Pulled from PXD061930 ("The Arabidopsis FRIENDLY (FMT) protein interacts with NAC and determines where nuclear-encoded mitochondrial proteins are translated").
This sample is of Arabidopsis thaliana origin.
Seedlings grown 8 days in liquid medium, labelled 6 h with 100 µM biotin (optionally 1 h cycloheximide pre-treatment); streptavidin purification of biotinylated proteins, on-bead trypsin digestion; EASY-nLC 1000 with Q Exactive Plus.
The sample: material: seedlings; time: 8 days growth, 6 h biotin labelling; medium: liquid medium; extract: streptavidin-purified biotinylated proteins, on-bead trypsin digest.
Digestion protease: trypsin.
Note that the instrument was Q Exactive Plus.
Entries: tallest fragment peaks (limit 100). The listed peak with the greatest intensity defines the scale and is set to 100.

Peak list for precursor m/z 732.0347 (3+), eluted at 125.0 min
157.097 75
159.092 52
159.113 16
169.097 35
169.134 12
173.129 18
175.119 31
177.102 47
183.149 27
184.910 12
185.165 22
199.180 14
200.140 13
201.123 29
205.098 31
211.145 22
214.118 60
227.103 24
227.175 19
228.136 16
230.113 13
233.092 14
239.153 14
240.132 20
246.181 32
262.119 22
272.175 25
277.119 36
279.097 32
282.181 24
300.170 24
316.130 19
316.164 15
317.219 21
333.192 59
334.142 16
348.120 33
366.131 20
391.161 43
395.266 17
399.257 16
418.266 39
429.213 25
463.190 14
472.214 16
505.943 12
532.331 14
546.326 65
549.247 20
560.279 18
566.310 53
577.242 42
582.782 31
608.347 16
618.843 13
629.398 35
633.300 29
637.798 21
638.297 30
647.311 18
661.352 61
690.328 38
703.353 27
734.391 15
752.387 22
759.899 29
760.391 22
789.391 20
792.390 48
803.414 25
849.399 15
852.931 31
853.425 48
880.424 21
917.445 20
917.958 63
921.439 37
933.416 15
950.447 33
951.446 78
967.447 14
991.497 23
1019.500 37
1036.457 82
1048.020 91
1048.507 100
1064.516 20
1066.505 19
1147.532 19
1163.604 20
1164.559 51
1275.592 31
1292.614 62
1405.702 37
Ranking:
1. VGGFEWLIQKDEMDGATAVK [high, 99%]
Modifications: none
Molecular formula: C98H152N24O31S
Intensity explained: 53%
Cleavages seen: 16 of 19
Measured neutral mass: 2193.082 Da
Residues whose order the peaks leave open: F4-E5, G15-A16, V19-K20
Assignments: b(2) at 157.097, immonium W at 159.092, y(3)^2 at 159.113, GF-CO internal at 177.102, LI-CO internal at 199.180, y(4)-NH3^2 at 201.123, GF internal at 205.098, b(3) at 214.118, LI internal at 227.175, GAT internal at 230.113, y(2) at 246.181, GGF internal at 262.119, WL-CO internal at 272.175, FE internal at 277.119, WL internal at 300.170, EW internal at 316.130, y(3) at 317.219, GFE internal at 334.142, GGFE internal at 391.161, y(4) at 418.266, EWL internal at 429.213, b(5)-H2O at 472.214, y(6) at 546.326, y(11)^2 at 582.782, y(12)-H2O^2 at 637.798, y(12)-NH3^2 at 638.297, y(7) at 661.352, y(13)^2 at 703.353, y(14)^2 at 759.899, b(7) at 789.391, y(8) at 792.390, y(15)^2 at 852.931, y(15)^2 13C at 853.425, y(9) at 921.439, y(18)^2 at 1019.500, y(10) at 1036.457, y(19)^2 at 1048.020, y(11)-NH3 at 1147.532, y(11) at 1164.559, y(12)-NH3 at 1275.592, y(12) at 1292.614, y(13) at 1405.702